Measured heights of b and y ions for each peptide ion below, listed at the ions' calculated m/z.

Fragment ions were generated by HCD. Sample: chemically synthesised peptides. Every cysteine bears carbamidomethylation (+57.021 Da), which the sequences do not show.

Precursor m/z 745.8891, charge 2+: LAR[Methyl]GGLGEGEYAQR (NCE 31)
175.119 [73.0] y_1
185.128 [9.0] b_2
303.178 [10.0] y_2
355.245 [21.0] b_3
477.754 [14.0] b_10++
537.278 [87.0] y_4
723.342 [83.0] y_6
768.436 [59.0] b_8
825.458 [8.0] b_9
909.406 [44.0] y_8
954.500 [89.0] b_10
1022.490 [7.0] y_9
1079.512 [23.0] y_10
1117.564 [41.0] b_11
1136.533 [100.0] y_11
1188.601 [39.0] b_12
1316.659 [46.0] b_13

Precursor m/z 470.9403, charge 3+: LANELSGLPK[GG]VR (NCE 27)
175.119 [2.0] y_1
185.128 [6.0] b_2
274.187 [3.0] y_2
299.171 [1.0] b_3
307.193 [64.0] y_4++
363.735 [1.0] y_5++
428.214 [6.0] b_4
435.761 [1.0] y_7++
516.325 [5.0] y_3
541.298 [2.0] b_5
613.378 [100.0] y_4
613.846 [2.0] y_10++
649.365 [3.0] y_11++
685.352 [11.0] b_7
726.462 [2.0] y_5
783.484 [7.0] y_6
798.436 [1.0] b_8
870.516 [12.0] y_7
983.600 [4.0] y_8

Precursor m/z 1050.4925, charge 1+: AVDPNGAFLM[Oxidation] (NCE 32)
166.053 [100.0] y_1
171.113 [8.0] b_2
279.137 [98.0] y_2
426.206 [53.0] y_3
497.243 [11.0] y_4
554.257 [35.0] b_6
625.294 [81.0] b_7
668.307 [4.0] y_6
765.360 [65.0] y_7
772.362 [42.0] b_8
880.387 [4.0] y_8
885.446 [9.0] b_9